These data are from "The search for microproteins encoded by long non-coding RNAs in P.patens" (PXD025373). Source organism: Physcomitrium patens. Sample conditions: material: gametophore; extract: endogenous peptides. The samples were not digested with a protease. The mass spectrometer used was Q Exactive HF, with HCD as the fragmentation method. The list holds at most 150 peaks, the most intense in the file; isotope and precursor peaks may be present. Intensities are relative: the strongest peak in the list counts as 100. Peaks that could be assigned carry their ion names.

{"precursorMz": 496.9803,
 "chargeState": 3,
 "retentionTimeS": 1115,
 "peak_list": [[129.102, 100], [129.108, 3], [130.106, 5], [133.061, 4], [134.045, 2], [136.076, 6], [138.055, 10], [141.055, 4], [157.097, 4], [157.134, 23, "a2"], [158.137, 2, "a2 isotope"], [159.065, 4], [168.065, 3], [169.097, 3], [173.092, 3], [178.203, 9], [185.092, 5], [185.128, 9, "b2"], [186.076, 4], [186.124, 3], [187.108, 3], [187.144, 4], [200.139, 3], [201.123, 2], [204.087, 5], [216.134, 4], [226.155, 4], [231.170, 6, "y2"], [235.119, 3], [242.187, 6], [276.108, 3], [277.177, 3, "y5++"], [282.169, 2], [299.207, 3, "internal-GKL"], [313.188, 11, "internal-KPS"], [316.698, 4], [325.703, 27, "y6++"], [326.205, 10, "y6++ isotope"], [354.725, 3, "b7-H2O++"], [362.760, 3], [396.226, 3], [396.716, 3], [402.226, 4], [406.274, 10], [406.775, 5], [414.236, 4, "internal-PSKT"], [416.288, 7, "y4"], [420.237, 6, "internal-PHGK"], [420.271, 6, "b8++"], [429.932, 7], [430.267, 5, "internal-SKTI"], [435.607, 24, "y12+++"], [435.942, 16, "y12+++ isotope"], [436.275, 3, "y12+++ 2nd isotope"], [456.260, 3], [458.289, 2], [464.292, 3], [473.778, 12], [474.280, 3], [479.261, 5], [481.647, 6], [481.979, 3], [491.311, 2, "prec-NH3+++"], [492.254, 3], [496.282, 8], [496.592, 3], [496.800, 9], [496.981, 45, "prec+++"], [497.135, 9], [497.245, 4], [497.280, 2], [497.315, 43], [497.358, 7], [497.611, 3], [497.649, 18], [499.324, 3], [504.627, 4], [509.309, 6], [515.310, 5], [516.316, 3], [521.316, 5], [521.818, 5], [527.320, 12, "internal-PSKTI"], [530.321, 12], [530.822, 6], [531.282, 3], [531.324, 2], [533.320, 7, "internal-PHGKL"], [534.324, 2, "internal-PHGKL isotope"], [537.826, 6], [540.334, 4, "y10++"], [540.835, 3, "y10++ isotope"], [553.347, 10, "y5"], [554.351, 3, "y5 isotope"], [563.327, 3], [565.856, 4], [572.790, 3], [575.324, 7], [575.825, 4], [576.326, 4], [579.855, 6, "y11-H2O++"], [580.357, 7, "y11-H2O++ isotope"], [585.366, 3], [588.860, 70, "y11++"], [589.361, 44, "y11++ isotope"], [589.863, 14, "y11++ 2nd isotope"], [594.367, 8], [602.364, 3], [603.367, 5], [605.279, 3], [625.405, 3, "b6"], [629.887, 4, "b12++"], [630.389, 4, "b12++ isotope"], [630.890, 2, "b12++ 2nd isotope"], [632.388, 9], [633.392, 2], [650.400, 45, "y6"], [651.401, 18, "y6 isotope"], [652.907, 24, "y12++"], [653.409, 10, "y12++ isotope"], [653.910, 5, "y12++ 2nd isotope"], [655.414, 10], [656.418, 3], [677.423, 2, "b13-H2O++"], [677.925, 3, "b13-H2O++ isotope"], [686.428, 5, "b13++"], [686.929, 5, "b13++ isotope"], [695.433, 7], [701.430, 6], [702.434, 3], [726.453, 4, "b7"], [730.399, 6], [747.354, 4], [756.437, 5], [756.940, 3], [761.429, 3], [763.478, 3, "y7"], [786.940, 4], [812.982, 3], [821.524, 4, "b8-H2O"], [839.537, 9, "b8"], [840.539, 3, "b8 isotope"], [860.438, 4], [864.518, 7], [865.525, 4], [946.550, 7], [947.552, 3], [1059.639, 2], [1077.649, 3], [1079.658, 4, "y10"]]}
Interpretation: ALKPSKTIPHGKLV, 99%
Mods: none; Chemical formula: C69H121N19O17; Theoretical neutral mass: 1487.9188 Da; Precursor error: +0.2 ppm; Backbone bonds with an ion: 10 of 13; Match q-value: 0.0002; Source protein: Aldehyde oxidase (LOC112282929, A0A2K1KK97); Organism: Physcomitrium patens; Precursor neutral mass: 1487.919 Da; Stretches of unproven order: A1-L2, S5-K6, G11-K12